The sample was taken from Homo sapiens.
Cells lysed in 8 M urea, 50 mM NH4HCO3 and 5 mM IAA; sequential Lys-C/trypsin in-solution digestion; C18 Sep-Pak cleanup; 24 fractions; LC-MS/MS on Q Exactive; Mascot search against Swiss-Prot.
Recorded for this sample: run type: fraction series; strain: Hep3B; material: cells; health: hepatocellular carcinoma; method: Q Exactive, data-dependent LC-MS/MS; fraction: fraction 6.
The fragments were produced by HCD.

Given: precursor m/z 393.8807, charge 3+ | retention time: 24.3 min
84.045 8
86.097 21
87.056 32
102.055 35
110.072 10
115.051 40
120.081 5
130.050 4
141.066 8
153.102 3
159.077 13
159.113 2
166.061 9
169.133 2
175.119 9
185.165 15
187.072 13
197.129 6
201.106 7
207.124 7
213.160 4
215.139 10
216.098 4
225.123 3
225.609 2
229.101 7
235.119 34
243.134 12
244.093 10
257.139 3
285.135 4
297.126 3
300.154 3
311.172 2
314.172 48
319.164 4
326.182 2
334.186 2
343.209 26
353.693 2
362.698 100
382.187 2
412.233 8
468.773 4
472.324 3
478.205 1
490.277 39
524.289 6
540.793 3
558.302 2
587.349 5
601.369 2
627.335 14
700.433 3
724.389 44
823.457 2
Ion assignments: 175.12 is y1+ +R; 343.21 is y3+ +PA; 490.28 is y4+ +F; 627.34 is y5+ +H; 314.17 is y5++; 724.39 is y6+ +P; 362.70 is y6++; 823.46 is y7+ +V; 412.23 is y7++; 468.77 is y8++ +L; 115.05 is b2+ +GG; 244.09 is b3+ +E; 326.18 is y3-NH3+; 524.29 is y9-H2O++; 87.06 is a2+; 216.10 is a3+; 159.08 is internal GE-CO; 169.13 is internal VP-CO; 185.17 is internal LV-CO; 187.07 is internal GE; 197.13 is internal VP; 207.12 is internal PH-CO; 213.16 is internal LV; 215.14 is internal EL-CO; 225.12 is internal EL-H2O; 235.12 is internal PH; 243.13 is internal EL; 257.14 is internal HF-CO; 285.14 is internal HF; 300.15 is internal GEL; 334.19 is internal VPH; 382.19 is internal PHF; 84.05 is imm(E-H2O); 86.10 is imm(L/I); 102.06 is imm(E); 110.07 is imm(H); 120.08 is imm(F)
Top candidate: GGELVPHFPAR
Estimated confidence: 0.99
Formula: C54H82N16O14; Monoisotopic mass: 1178.6196 Da; Mass error: +0.5 ppm; Explained intensity: 89%; Bond coverage: 8 of 10; Source protein: Filamin-B (FLNB, O75369); Location: 1209-1219; Protein's organism: Homo sapiens; Neutral mass: 1178.620 Da